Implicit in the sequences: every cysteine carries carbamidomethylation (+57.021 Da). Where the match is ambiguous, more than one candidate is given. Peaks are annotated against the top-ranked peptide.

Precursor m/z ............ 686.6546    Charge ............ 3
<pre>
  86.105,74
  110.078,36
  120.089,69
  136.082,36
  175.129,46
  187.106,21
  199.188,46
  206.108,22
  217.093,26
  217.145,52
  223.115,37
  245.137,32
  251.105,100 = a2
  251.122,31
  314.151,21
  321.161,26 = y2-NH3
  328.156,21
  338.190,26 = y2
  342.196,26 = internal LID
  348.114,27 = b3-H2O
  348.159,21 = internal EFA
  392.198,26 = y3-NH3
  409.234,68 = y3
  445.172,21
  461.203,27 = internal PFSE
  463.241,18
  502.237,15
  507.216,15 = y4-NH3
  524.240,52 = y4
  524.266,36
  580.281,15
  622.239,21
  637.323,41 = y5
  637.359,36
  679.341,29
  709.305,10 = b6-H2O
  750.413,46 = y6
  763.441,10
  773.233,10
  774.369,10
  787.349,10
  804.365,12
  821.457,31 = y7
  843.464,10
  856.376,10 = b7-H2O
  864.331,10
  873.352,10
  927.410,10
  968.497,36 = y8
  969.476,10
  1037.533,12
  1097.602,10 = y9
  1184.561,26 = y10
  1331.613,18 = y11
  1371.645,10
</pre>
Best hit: DYSYTPFSEFALIDAYR (confidence 0.99)
Mods: none
Chemical formula: C97H132N20O30
Calculated mass: 2056.9418 Da
Precursor mass error: +0.1 ppm
Explained intensity: 42%
Bond coverage: 10 of 16
Observed mass: 2056.942 Da
Order not shown by the fragments: D1-P6, Y16-R17

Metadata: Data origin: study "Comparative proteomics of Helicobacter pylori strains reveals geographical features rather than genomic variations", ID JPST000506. The protein sample was treated with trypsin for digestion.